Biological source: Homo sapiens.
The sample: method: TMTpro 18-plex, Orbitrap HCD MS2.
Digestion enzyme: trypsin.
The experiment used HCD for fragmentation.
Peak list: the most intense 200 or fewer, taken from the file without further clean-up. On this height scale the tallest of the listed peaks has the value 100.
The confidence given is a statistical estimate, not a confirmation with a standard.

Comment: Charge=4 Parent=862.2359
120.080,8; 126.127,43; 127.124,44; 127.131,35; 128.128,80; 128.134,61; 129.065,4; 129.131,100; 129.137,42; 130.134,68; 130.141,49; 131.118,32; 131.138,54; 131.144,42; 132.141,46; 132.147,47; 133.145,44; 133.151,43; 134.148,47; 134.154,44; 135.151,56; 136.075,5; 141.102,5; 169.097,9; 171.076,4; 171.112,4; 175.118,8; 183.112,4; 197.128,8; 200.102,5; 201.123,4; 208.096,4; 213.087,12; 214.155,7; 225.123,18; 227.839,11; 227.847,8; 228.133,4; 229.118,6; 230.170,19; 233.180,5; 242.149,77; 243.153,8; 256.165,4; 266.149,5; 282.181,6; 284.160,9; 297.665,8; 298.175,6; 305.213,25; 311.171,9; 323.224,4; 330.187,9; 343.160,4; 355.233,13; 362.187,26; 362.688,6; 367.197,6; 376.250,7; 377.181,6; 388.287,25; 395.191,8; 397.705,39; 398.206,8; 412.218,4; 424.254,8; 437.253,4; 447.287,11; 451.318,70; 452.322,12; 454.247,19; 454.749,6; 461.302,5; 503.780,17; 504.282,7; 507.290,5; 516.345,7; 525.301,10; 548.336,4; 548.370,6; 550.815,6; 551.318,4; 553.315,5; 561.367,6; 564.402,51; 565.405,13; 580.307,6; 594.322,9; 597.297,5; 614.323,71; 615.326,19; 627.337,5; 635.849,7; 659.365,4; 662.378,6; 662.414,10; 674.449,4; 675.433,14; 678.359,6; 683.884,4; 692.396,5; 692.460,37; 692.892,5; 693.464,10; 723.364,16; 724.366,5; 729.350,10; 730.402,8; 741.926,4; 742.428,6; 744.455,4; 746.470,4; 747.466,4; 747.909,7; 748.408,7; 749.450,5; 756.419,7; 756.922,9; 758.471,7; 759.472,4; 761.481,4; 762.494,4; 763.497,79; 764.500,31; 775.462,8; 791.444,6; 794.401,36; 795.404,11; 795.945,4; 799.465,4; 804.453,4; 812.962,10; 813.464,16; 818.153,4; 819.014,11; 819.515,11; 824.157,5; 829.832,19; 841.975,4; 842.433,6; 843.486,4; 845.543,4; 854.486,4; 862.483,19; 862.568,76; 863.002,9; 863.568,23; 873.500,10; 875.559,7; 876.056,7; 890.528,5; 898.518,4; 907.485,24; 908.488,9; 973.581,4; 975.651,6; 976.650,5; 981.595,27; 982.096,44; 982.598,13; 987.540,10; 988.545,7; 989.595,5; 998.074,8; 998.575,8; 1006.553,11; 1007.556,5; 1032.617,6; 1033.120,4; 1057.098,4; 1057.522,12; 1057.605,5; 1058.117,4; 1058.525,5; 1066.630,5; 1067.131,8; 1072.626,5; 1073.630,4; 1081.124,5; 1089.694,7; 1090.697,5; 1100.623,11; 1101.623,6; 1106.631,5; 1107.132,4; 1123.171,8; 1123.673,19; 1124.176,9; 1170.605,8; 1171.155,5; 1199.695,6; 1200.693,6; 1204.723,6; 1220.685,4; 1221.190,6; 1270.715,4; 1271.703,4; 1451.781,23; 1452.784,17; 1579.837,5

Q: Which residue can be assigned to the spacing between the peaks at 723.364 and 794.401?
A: Observed 71.037, residue mass 71.037, matched to alanine (A).

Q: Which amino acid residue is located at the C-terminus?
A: It is arginine (R).

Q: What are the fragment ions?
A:
* 175.118 = y_1
* 614.323 = y_5
* 729.350 = y_6
* 842.433 = y_7
* 1057.522 = y_9
* 1170.605 = y_10
* 1451.781 = y_13
* 1579.837 = y_14
* 1057.098 = y_16^2
* 1106.631 = y_17^2
* 1171.155 = y_18^2
* 1220.685 = y_19^2
* 376.250 = b_1
* 447.287 = b_2
* 594.322 = b_3
* 723.364 = b_4
* 794.401 = b_5
* 907.485 = b_6
* 1006.553 = b_7
* 998.074 = b_13^2
* 597.297 = y_5-NH3
* 659.365 = b_4-CH4SO
* 730.402 = b_5-CH4SO
* 843.486 = b_6-CH4SO
* 282.181 = internal-PAI
* 311.171 = internal-PVN
* 343.160 = internal-VNE
* 662.414 = internal-TK(+304.21)Q
* 761.481 = internal-VTK(+304.21)Q
* 305.213 = cleaved tag
* 126.127 = tag reporter
* 127.124 = tag reporter
* 127.131 = tag reporter
* 128.128 = tag reporter
* 128.134 = tag reporter
* 129.131 = tag reporter
* 129.137 = tag reporter
* 130.134 = tag reporter
* 130.141 = tag reporter
* 131.138 = tag reporter
* 131.144 = tag reporter
* 132.141 = tag reporter
* 132.147 = tag reporter
* 133.145 = tag reporter
* 133.151 = tag reporter
* 134.148 = tag reporter
* 134.154 = tag reporter
* 135.151 = tag reporter
* 615.326 = y_5+i
* 724.366 = b_4+i
* 795.404 = b_5+i
* 908.488 = b_6+i
* 998.575 = b_13^2+i
* 1007.556 = b_7+i
* 1057.605 = y_16^2+i
* 1058.525 = y_9+i
* 1107.132 = y_17^2+i
* 1221.190 = y_19^2+i
* 1452.784 = y_13+i

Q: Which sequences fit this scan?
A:
1. (+304.21)-AAM(+15.99)EALVVEVTK(+304.21)QPAIISQLDPVNER: very high

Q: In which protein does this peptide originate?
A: ATP-dependent RNA helicase A (DHX9, Q08211), residues 1105 to 1130.

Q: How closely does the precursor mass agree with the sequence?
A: The mass error is -0.1 ppm, as the calculated m/z is 862.2360.

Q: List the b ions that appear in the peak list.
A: b1, b2, b3, b4, b5, b6, b7 and b13.

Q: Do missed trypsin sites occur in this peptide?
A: After K12; 1 in total.